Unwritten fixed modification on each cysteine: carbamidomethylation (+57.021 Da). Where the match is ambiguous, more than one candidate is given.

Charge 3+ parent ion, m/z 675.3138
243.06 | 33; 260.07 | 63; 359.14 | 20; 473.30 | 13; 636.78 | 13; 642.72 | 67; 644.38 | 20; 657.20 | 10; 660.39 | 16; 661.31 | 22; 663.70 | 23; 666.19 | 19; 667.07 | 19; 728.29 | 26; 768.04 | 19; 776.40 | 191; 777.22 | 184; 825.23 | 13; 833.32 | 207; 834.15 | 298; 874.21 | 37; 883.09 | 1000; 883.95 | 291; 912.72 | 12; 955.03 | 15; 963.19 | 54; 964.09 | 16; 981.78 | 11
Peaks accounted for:
728.29: y(12)(2+)
776.40: y(13)(2+)
833.32: y(14)(2+)
883.09: y(15)(2+)
963.19: y(16)(2+)
260.07: b(2)
359.14: b(3)
243.06: b(2)-NH3
Proposed peptides:
* VCVNPGNEELESYEKEK, fairly high
Mods: only the fixed ones; Chemical formula: C85H134N22O33S; Precursor error: -0.4 ppm; Intensity explained: 59%; Bond coverage: 5 of 16; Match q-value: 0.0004; Protein match: Phosphoenolpyruvate-protein phosphotransferase (ptsI, A0A1F2PG68); Protein positions: 227-243; Taxon: Acetobacterium wieringae; Precursor neutral mass: 2022.920 Da

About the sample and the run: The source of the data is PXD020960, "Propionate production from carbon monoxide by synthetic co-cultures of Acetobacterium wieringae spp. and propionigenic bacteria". Species in the dataset: Acetobacterium wieringae and Anaerotignum neopropionicum DSM 3847. Cell pellets lysed in SDS buffer with sonication; 60 µg protein run shortly on SDS-PAGE, lane cut into four slices, reduced, alkylated, in-gel trypsin digested, C18 cleanup; nanoLC C18 reversed phase, LTQ-Orbitrap XL positive mode, data-dependent CID MS/MS, label-free quantitation. Sample details: strain: Acetobacterium wieringae strain JM + Anaerotignum neopropionicum DSM 3847; material: cell pellet; treatment: carbon monoxide with 20 mM acetate; medium: basal medium with 1 mM formate, 0.1 g/L yeast extract, 20 mM acetate, CO/N2/CO2 (50:30:20) headspace; time: day 4; extract: SDS lysate, in-gel trypsin digest; fraction: gel slice 2. The digesting enzyme was trypsin. The technique used to fragment the peptides was CID. Fragment masses are of low resolution, good to about 0.5 m/z.